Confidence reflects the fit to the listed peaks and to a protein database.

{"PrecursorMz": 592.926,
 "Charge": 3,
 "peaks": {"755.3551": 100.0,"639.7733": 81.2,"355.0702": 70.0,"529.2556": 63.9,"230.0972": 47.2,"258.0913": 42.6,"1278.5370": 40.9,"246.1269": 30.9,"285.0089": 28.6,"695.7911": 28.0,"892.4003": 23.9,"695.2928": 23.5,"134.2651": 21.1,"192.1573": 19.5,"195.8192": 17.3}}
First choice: no reliable match

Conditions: The biological material was derived from Homo sapiens. Experimental condition: run type: fraction series; strain: HEK293T Hsp90β knockout clone 19; material: HA-tag immunopurified Hsp90β complexes from transfected cells; treatment: no trypsin (limited proteolysis control); dose: 0 ng/uL trypsin; time: 6 min on ice; medium: DMEM with 10% FBS; extract: SDS-PAGE gel slices, in-gel tryptic digest; fraction: gel slice F. Recorded on Q Exactive HF.